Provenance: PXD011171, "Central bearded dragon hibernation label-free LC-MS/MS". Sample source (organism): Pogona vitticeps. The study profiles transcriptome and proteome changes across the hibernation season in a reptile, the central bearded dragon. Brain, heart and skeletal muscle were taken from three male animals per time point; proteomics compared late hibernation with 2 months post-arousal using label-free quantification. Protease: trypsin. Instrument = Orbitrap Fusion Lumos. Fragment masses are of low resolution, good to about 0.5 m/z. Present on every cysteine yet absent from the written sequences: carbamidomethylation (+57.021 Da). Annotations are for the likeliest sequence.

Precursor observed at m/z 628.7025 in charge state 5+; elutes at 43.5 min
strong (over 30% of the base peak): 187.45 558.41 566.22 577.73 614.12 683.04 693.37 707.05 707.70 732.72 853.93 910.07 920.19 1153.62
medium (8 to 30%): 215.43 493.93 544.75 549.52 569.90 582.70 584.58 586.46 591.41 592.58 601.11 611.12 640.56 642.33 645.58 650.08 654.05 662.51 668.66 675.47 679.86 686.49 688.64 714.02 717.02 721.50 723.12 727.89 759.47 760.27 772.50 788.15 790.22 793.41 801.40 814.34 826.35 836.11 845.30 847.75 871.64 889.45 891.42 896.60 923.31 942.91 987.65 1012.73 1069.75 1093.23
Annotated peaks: y6 at 662.51, y8 +YA at 896.60, y10 +PC at 1153.62, y14++ at 871.64, y15++ +P at 920.19, y15+++ at 614.12, y17++ +GK at 1012.73, y17+++ at 675.47, y18+++ +D at 714.02, y19+++ +H at 759.47, y21+++ +AE at 826.35, y24+++ +GGH at 910.07, b15-H2O++ at 772.50
Interpretation: TLTPGGHAEHDGKPYCHKPCYATLFGPK [0.90]
Mods: only the fixed ones; Precursor mass error: -1.4 ppm; Share of listed intensity explained: 26%; Bond coverage: 10 of 27; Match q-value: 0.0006; Precursor neutral mass: 3138.476 Da; Residues the ladder does not order: T1-P4, G5-H7, A8-E9, G12-K13, Y15-K18, P19-C20, Y21-A22, T23-K28